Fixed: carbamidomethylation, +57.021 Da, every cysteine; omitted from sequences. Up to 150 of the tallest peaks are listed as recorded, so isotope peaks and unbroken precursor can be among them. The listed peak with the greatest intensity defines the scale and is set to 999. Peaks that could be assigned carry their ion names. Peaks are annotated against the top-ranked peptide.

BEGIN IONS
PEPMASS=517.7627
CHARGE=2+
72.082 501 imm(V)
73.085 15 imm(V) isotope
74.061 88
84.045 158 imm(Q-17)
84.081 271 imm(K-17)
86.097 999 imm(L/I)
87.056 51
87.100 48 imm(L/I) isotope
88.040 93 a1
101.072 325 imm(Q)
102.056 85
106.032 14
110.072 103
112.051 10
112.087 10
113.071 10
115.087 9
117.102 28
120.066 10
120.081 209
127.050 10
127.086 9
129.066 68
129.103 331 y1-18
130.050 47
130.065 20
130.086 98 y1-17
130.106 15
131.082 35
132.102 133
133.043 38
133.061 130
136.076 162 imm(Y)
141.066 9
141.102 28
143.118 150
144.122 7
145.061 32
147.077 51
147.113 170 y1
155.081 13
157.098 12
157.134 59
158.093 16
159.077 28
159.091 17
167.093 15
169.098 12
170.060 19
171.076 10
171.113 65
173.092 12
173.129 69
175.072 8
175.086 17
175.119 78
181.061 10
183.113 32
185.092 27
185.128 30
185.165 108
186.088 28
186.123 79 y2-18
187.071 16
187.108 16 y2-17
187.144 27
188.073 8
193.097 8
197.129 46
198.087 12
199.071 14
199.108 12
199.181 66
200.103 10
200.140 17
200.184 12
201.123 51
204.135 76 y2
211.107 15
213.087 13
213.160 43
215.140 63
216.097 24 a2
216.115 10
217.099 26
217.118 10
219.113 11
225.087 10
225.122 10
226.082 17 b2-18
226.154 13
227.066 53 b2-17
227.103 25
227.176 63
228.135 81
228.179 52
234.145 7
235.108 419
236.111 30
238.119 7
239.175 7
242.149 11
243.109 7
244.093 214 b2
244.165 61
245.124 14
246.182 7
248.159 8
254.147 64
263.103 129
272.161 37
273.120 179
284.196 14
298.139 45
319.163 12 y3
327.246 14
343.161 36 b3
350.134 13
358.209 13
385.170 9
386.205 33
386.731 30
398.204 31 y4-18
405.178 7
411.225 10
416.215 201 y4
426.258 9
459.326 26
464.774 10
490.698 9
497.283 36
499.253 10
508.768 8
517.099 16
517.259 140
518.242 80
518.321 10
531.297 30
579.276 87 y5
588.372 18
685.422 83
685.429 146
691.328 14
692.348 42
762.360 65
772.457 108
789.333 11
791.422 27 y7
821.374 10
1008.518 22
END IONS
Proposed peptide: DQVIYPDGK (secure)
Precursor error: +2.7 ppm | Explained intensity: 45% | Protein: ATP-binding cassette sub-family D member 3 (Abcd3, P55096) | Residues the ladder does not order: D1-Q2

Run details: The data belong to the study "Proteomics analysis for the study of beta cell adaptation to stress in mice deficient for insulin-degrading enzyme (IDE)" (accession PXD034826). Sample from Mus musculus. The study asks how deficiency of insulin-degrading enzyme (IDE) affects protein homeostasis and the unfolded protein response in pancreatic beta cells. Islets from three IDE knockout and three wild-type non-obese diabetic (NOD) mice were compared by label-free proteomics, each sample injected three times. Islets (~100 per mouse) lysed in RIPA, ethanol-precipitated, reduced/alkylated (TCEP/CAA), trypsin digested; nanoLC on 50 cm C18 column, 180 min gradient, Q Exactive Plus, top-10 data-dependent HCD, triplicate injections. Conditions of this sample: strain: NOD; material: pancreatic islets. Proteolysis was carried out with trypsin. Note that fragments of known charge are reported as if singly charged.